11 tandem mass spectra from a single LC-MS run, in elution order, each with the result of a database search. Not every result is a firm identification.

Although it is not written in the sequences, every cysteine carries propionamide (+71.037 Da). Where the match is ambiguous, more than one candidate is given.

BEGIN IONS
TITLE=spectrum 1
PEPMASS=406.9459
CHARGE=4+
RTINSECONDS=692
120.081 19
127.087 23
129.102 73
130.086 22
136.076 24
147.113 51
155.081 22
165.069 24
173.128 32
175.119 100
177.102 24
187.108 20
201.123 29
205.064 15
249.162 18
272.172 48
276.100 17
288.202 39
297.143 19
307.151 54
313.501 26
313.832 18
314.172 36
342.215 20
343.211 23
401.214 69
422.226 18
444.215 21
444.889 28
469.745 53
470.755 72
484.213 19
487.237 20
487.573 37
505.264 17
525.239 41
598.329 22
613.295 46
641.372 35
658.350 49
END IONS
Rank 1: M[+15.9949]QQSGHPW[+15.9949]SGPKPR (fair)
Precursor neutral mass: 1623.754 Da
Identified fragments: 175.119 y1; 470.755 y8++; 272.172 y2; 314.172 y8+++; 641.372 y6; 484.213 b13+++; 249.162 y4++; 422.226 y7++; 276.100 b2

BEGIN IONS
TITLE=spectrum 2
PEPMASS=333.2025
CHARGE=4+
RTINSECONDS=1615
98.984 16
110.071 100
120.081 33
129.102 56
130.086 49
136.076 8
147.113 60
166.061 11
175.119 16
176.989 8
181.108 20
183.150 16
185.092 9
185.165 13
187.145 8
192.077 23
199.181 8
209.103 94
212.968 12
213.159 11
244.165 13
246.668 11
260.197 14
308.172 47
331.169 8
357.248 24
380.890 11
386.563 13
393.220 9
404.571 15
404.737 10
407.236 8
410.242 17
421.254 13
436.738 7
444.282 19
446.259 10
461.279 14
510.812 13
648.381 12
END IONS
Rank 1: VAHVLLNHSPLK via the M+2 peak (firm)
Chemical formula: C61H102N18O15
Calculated monoisotopic mass: 1326.7772 Da
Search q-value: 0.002
Taxon: Bos taurus
Precursor neutral mass: 1328.781 Da (M+2 peak)
Residues the ladder does not order: L6-H8
Identified fragments: 110.071 immonium H; 209.103 internal AH; 147.113 y1; 129.102 y1-H2O; 130.086 y1-NH3; 308.172 b3; 357.248 y3; 181.108 internal AH-CO; 444.282 y4; 410.242 y11+++; 461.279 y8++; 260.197 y2; 421.254 internal AHVL; 386.563 y10+++; 185.165 internal VL-CO; 510.812 y9++; 213.159 internal VL; 404.737 y7++; 185.092 internal SP; 407.236 b4

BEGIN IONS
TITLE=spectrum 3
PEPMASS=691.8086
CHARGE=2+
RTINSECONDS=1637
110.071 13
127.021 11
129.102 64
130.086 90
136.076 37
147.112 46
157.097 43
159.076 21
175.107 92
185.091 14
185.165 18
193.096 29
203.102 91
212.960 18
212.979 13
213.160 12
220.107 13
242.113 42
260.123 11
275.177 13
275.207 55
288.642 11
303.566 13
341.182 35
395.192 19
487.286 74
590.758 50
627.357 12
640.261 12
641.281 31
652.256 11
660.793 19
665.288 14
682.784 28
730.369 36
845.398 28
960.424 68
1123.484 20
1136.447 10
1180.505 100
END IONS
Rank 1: TTGYDDNEPDKK (firm)
Chemical formula: C57H87N15O25
Calculated monoisotopic mass: 1381.5998 Da
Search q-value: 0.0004
Taxon: Bos taurus
Precursor neutral mass: 1381.603 Da
Residues the ladder does not order: N7-E8, P9-D10
Identified fragments: 1180.505 y10; 175.107 a2; 203.102 b2; 130.086 y1-NH3; 487.286 y4; 960.424 y8; 129.102 y1-H2O; 275.207 y2; 590.758 y10++; 147.112 y1; 242.113 b3-H2O; 136.076 immonium Y; 730.369 y6; 341.182 internal PDK; 641.281 y11++; 845.398 y7; 159.076 internal TG; 1123.484 y9; 185.091 b2-H2O; 260.123 b3

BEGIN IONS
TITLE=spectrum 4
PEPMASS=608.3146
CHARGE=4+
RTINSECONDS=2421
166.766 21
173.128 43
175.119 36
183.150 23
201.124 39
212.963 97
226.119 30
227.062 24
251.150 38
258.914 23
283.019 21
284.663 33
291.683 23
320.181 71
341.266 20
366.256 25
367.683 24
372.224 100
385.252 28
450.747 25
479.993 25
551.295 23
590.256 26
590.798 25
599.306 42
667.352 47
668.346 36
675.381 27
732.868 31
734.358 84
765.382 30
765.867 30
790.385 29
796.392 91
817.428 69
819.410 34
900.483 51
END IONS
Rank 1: AGGRDPLEPGGRPGPDPQGFVPQK via the M+1 peak (tentative)
Precursor neutral mass: 2429.229 Da (M+1 peak)
Identified fragments: 372.224 y3; 796.392 b8; 817.428 y16++; 900.483 y8; 667.352 b7; 765.382 b16++; 675.381 y6; 450.747 y8++

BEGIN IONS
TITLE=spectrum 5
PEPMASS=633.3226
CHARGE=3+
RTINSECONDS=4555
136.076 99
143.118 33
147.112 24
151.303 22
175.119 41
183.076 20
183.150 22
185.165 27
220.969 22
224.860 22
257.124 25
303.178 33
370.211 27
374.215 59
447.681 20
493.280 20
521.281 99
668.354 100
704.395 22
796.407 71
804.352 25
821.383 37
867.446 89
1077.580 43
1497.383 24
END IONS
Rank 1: GAAGLSSNYPLAQFFAGAR (firm)
Chemical formula: C86H128N24O25
Calculated monoisotopic mass: 1896.9482 Da
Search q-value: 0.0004
Taxon: Bos taurus
Precursor neutral mass: 1896.946 Da
Residues the ladder does not order: G1-G4, S6-Y9, P10-L11, G17-A18
Identified fragments: 668.354 y6; 521.281 y5; 136.076 immonium Y; 867.446 y8; 796.407 y7; 374.215 y4; 1077.580 y10; 175.119 y1; 821.383 b9; 303.178 y3; 370.211 b5; 257.124 b4; 804.352 b9-NH3

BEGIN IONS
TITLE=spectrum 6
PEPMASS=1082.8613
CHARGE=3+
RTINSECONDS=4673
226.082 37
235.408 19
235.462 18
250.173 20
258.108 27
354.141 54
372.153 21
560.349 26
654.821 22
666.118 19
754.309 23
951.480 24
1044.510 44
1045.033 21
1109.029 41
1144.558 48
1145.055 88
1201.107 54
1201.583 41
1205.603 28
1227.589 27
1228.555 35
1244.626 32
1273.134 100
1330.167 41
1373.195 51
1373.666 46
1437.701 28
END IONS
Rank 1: ENQESLGSLAEWNVENLQSLEEADKGSLR via the M+1 peak (good)
Chemical formula: C136H217N39O53
Calculated monoisotopic mass: 3244.5484 Da
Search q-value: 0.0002
Taxon: Bos taurus
Precursor neutral mass: 3245.562 Da (M+1 peak)
Residues the ladder does not order: E1-Q3, S5-L6, N13-D24, K25-R29
Identified fragments: 1273.134 y23++; 1145.055 y20++ iso1; 1201.107 y21++; 354.141 b3-H2O; 1373.195 y25++; 1144.558 y20++; 1044.510 y18++; 1109.029 y19++; 226.082 b2-H2O; 1244.626 y22++; 1437.701 y26++; 258.108 internal QE; 560.349 y5; 951.480 y17++; 372.153 b3

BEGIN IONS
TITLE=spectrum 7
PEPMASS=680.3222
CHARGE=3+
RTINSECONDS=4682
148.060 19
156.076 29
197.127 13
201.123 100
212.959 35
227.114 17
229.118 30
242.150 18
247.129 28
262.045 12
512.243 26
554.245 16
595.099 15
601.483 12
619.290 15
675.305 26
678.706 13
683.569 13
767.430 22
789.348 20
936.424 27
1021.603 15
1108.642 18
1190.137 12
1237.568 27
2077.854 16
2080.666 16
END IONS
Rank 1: DITGTLSNPGFFNYGVEAH (good)
Chemical formula: C92H131N23O30
Calculated monoisotopic mass: 2037.9432 Da
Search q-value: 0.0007
Taxon: Bos taurus
Precursor neutral mass: 2037.945 Da
Residues the ladder does not order: D1-I2, T3-N8, P9-F11, G15-E17
Identified fragments: 201.123 a2; 229.118 b2; 156.076 y1; 936.424 y8; 1237.568 y11; 512.243 y5; 675.305 y6; 789.348 y7; 227.114 y2; 619.290 y11++

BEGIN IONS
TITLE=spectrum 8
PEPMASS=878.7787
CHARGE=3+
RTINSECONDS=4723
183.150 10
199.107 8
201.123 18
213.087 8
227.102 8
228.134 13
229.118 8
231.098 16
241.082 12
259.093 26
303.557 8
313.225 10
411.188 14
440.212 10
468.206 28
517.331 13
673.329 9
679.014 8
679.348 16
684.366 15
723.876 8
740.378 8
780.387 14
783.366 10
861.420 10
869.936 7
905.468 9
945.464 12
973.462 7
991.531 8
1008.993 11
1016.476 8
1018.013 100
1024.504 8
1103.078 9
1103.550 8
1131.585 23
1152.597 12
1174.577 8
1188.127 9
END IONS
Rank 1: EELGGLPEDFLNSLEKTEDEKLK via the M+1 peak (tentative)
Precursor neutral mass: 2633.314 Da (M+1 peak)
Identified fragments: 1018.013 y17++; 468.206 b5-H2O; 259.093 b2; 1131.585 y20++; 201.123 internal SL; 231.098 a2; 411.188 b4-H2O; 228.134 internal LN; 517.331 y4; 241.082 b2-H2O; 1008.993 y17-H2O++; 1103.078 y19++; 1188.127 y21++; 199.107 internal PE-CO; 227.102 internal PE

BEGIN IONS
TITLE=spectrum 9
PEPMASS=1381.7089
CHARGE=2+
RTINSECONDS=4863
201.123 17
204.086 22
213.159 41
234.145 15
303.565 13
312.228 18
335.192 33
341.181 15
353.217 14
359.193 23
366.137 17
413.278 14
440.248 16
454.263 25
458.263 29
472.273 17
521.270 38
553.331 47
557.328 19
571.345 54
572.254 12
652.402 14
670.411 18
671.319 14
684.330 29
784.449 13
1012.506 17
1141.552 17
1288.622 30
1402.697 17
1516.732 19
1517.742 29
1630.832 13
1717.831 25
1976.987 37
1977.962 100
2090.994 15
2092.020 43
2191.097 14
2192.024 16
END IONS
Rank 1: IVVTSAVNPYSLDIFESQLYWTSK via the M+2 peak (firm)
Chemical formula: C129H194N28O39
Calculated monoisotopic mass: 2759.4058 Da
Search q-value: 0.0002
Taxon: Bos taurus
Precursor neutral mass: 2761.403 Da (M+2 peak)
Residues the ladder does not order: I1-V2, S5-A6, P9-L12, D13-I14, S17-L19, S23-K24
Identified fragments: 571.345 b6; 553.331 b6-H2O; 213.159 b2; 521.270 y4; 1976.987 y16; 335.192 y3; 1288.622 y10; 684.330 y5; 1517.742 y12 iso1; 359.193 internal VTSA; 1516.732 y12; 312.228 b3; 670.411 b7; 1012.506 y8; 201.123 internal VT; 1141.552 y9; 234.145 y2; 2090.994 y17; 413.278 b4; 652.402 b7-H2O; 784.449 b8

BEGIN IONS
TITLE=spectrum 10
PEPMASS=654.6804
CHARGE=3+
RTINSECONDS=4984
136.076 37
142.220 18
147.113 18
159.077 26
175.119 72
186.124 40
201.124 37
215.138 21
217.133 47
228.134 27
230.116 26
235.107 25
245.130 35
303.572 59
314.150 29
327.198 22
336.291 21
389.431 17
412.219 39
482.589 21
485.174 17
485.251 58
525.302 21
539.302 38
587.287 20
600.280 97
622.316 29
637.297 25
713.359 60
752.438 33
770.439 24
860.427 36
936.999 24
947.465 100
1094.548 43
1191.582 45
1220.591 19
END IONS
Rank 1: TGALNISLPFSFIDFYR via the M+1 peak (firm)
Chemical formula: C94H137N21O25
Calculated monoisotopic mass: 1960.0094 Da
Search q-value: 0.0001
Taxon: Bos taurus
Precursor neutral mass: 1961.019 Da (M+1 peak)
Residues the ladder does not order: T1-G2, L4-L8, F15-Y16
Identified fragments: 947.465 y7; 600.280 y4; 175.119 y1; 713.359 y5; 485.251 y3; 217.133 internal PF-CO; 1191.582 y9; 1094.548 y8; 136.076 immonium Y; 201.124 internal IS; 860.427 y6; 245.130 internal PF; 752.438 b8-H2O; 228.134 internal LN; 159.077 b2; 230.116 b3; 235.107 internal FS; 770.439 b8; 587.287 y9-H2O++

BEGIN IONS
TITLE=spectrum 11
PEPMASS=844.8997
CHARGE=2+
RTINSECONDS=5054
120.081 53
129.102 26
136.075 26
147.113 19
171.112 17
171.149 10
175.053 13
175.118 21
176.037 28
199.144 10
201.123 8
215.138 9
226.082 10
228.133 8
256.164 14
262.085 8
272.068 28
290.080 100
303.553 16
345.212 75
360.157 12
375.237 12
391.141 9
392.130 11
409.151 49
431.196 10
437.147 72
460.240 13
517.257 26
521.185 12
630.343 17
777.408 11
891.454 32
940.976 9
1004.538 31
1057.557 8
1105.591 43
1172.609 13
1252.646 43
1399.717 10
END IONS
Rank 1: [+27.9949]-M[+15.9949]NFFTLNFLGDPTK (good)
Chemical formula: C78H113N17O23S
Calculated monoisotopic mass: 1687.7916 Da
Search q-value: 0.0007
Taxon: Bos taurus
Precursor neutral mass: 1687.785 Da
Residues the ladder does not order: P12-T13
Identified fragments: 290.080 b2; 345.212 y3; 437.147 b3; 120.081 immonium F; 409.151 a3; 1252.646 y11; 1105.591 y10; 891.454 y8; 1004.538 y9; 272.068 b2-H2O; 176.037 b1; 517.257 y5; 129.102 y1-H2O; 147.113 y1; 630.343 y6; 171.112 internal LG; 460.240 y4; 777.408 y7; 226.082 b2-CH4SO; 1399.717 y12; 215.138 internal TL; 228.133 internal LN; 262.085 a2

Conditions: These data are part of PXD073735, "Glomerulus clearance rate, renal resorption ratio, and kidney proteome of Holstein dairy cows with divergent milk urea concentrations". The sample material stems from Bos taurus. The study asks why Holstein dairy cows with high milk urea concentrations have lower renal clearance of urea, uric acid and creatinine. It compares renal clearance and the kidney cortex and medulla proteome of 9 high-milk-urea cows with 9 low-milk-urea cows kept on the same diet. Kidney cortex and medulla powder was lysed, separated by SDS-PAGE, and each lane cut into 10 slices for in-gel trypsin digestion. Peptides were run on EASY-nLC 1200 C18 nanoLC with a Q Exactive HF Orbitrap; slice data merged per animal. The sample: strain: German Holstein; material: kidney cortex and medulla; medium: total mixed ration, 15% crude protein. The digest was prepared with trypsin. The data come from Q Exactive HF.